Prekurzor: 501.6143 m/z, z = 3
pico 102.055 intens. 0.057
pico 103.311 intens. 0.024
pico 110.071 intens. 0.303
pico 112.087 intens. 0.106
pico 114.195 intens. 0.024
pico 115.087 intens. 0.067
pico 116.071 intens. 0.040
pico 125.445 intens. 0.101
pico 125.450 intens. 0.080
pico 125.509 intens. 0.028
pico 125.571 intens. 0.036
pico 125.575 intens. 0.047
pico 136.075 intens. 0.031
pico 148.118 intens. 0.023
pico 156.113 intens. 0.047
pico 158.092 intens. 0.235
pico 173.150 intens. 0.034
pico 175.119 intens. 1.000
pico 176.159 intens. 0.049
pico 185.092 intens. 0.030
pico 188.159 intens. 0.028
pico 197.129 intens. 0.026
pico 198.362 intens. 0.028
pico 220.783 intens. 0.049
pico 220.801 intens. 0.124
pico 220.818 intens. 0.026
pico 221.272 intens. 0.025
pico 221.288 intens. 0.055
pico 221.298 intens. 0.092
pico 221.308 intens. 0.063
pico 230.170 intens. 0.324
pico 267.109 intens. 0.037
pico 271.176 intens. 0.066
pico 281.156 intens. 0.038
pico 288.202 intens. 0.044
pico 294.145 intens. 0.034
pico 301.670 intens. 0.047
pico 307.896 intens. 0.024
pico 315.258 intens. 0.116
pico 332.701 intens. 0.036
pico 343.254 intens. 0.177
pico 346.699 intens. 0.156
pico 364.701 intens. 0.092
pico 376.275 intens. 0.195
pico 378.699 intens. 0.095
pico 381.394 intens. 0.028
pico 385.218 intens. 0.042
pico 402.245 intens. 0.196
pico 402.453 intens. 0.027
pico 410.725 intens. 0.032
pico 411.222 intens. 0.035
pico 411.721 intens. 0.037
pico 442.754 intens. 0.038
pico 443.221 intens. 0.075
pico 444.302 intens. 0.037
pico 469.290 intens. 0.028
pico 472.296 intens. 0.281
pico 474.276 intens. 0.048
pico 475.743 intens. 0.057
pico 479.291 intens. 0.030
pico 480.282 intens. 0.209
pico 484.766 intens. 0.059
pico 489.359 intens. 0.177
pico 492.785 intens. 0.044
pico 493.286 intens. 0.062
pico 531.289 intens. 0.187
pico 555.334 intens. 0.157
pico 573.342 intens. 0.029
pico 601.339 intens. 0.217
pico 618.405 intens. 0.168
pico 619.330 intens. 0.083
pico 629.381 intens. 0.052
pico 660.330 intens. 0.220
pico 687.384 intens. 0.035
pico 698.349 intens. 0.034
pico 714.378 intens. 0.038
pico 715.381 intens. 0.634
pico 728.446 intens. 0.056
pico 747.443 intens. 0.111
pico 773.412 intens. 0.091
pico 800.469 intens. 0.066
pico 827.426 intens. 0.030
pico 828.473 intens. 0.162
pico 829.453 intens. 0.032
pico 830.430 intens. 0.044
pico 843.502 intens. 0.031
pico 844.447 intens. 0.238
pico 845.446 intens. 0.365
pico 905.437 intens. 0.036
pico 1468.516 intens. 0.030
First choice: [TMT6plex]-M[Oxidation]LEHEELK[TMT6plex]
Probability correct: 0.90
Modifications: a TMT 6/10/11-plex tag on the N-terminus, oxidation on M1 and a TMT 6/10/11-plex tag on K8
Chemical formula: C60[13C]8H113N13[15N]2O20S
Calculated mass: 1501.8216 Da
Explained intensity: 22%
Bond coverage: 5 of 7
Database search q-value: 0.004
Peak assignments:
| m/z | ion |
|---|---|
| 376.275 | y1+ |
| 489.359 | y2+ |
| 618.405 | y3+ |
| 747.443 | y4+ |
| 442.754 | y5++ |
| 619.330 | b3+ |
| 378.699 | b4++ |
| 443.221 | b5++ |
| 555.334 | b3-CH4SO+ |
| 480.282 | prec-CH4SO+++ |
| 102.055 | immonium E |
| 110.071 | immonium H |
| 230.170 | tag ion |

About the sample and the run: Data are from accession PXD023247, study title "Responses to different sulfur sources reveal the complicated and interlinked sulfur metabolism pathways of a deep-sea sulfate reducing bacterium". The specimen is from Oceanidesulfovibrio marinus. Sample conditions: run type: fraction series; strain: CS1; material: cells. Proteins were proteolysed with trypsin. Which instrument and fragmentation? Q Exactive Plus and HCD.